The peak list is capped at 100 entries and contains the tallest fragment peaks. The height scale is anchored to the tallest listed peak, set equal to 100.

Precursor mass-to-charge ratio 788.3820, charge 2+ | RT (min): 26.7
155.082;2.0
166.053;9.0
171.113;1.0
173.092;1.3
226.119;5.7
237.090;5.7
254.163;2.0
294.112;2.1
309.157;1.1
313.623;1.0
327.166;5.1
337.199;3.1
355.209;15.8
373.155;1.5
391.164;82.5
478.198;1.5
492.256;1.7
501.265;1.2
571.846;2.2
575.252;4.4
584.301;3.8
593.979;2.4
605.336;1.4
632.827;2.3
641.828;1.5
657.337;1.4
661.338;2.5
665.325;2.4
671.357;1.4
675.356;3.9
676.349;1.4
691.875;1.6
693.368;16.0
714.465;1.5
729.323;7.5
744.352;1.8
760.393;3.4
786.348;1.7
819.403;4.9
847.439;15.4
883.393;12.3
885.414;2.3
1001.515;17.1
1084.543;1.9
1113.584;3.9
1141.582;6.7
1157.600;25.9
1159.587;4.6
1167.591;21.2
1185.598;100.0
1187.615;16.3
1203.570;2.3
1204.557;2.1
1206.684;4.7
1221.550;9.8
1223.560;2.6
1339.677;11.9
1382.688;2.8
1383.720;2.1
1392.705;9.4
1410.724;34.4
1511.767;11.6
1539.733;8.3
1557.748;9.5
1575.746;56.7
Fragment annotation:
  166.05 y1
  237.09 y2
  294.11 y3
  391.16 y4
  478.20 y5
  575.25 y6
  729.32 y8
  786.35 y9
  883.39 y10
  1221.55 y14
  355.21 b3
  693.37 b7
  847.44 b9
  1001.52 b11
  501.27 b11++
  1185.60 b13
  641.83 b14++
  1339.68 b15
  1410.72 b16
  173.09 y2-CH4SO
  327.17 y4-CH4SO
  373.16 y4-H2O
  665.33 y8-CH4SO
  819.40 y10-CH4SO
  337.20 b3-H2O
  492.26 b5-NH3
  675.36 b7-H2O
  676.35 b7-NH3
  1167.59 b13-H2O
  584.30 b13-H2O++
  632.83 b14-H2O++
  661.34 b15-H2O++
  1392.71 b16-H2O
  171.11 a2
  1157.60 a13
  155.08 PG internal
  226.12 PGA internal
  254.16 PR internal
  309.16 PGPG internal
Top candidate: TPRPGPSPGPGPSPGAM[Oxidation]
ID confidence: near certain
Modifications: oxidation on M17
Chemical formula: C67H106N20O22S
Theoretical neutral mass: 1574.7511 Da
Backbone bonds with an ion: 10 of 16
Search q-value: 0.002
Organism: Homo sapiens

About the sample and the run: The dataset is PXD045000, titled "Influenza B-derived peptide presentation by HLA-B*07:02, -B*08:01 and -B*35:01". The sample analysed here came from Homo sapiens. Sample details: strain: C1R.B*07:02; material: B-lymphoblastoid cells; genotype: transfected with HLA-B*07:02; treatment: uninfected; extract: HLA class I peptides immunopurified with W6/32 antibody; fraction: pool 9. The samples were not digested with a protease. Run on Q Exactive.